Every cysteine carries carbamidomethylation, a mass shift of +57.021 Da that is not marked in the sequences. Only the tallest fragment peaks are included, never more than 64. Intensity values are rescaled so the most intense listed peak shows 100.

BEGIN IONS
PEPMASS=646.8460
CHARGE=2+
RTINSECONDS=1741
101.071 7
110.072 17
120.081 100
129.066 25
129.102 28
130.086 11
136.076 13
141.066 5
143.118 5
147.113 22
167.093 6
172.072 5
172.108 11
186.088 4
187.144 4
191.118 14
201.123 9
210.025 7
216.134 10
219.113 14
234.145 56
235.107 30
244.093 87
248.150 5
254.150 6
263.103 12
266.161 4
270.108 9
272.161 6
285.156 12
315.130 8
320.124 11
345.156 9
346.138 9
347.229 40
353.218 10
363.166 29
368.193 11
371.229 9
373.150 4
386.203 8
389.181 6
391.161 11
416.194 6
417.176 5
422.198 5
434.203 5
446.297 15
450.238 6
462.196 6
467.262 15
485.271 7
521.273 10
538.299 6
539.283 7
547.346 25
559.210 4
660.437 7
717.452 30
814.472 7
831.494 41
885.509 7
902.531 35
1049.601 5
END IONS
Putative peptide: AGDFANGLTVISK
Conf.: very high
Elemental formula: C57H93N15O19
Calculated monoisotopic mass: 1291.6772 Da
Precursor mass error: +0.2 ppm
Share of listed intensity explained: 78%
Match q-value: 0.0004
Protein match: Na(+)-translocating NADH-quinone reductase subunit A (nqrA, A0AA91I650)
Protein positions: 172-184
Fragment annotation:
147.113: y1
234.145: y2
347.229: y3
446.297: y4
547.346: y5
717.452: y7
831.494: y8
902.531: y9
1049.601: y10
129.066: b2
244.093: b3
391.161: b4
462.196: b5
129.102: y1-H2O
130.086: y1-NH3
216.134: y2-H2O
814.472: y8-NH3
885.509: y9-NH3
373.150: b4-H2O
559.210: b6-NH3
101.071: a2
363.166: a4
434.203: a5
172.072: internal NG
186.088: internal AN
191.118: internal FA-CO
201.123: internal TV
219.113: internal FA
235.107: internal DF-CO
254.150: internal GLT-H2O
263.103: internal DF
272.161: internal GLT
285.156: internal NGL
320.124: internal GDF
371.229: internal GLTV
386.203: internal NGLT
120.081: F immonium

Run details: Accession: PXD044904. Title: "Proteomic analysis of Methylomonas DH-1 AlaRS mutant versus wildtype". Organism of origin: Methylomonas sp. Experimental condition: strain: DH-1; material: cells; medium: nitrate mineral salts medium with 20% methane. Enzyme: trypsin. Data were collected with HCD fragmentation on Q Exactive Plus.